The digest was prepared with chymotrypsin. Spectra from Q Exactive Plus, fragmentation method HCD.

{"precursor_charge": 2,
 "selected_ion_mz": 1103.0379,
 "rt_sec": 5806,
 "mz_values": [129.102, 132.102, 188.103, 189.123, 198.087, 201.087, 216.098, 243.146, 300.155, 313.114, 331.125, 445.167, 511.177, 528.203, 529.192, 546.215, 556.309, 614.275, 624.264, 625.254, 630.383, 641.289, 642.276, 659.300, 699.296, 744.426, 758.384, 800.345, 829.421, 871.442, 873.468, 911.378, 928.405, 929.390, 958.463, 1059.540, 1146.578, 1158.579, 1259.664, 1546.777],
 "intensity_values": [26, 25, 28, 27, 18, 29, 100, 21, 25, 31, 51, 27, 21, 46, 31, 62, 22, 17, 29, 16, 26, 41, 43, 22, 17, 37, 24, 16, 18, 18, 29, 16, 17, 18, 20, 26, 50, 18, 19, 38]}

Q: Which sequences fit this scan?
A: NTDNTLGTEISWENKLAEGL
Estimated probability: 0.99

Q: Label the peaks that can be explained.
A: 132.102 y1 +L, 189.123 y2 +G, 630.383 y6, 744.426 y7 +N, 873.468 y8 +E, 1059.540 y9 +W, 1146.578 y10 +S, 1259.664 y11 +I, 1546.777 y14 +GTE, 216.098 b2 +NT, 331.125 b3 +D, 445.167 b4 +N, 546.215 b5 +T, 659.300 b6 +L, 300.155 y3-H2O, 198.087 b2-H2O, 313.114 b3-H2O, 528.203 b5-H2O, 529.192 b5-NH3, 641.289 b6-H2O, 642.276 b6-NH3, 699.296 b7-NH3, 800.345 b8-NH3, 928.405 b9-H2O, 929.390 b9-NH3, 188.103 a2, 201.087 internal AE, 243.146 internal NK

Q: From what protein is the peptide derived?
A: Non-selective voltage-gated ion channel VDAC3 (VDAC3, Q9Y277), residues 76 to 95.

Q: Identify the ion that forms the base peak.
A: Ion b2 is the peak at m/z 216.098: the first 2 residues (NT), charge 1+.

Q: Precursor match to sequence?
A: The error is +0.7 ppm relative to the theoretical m/z of 1103.0371.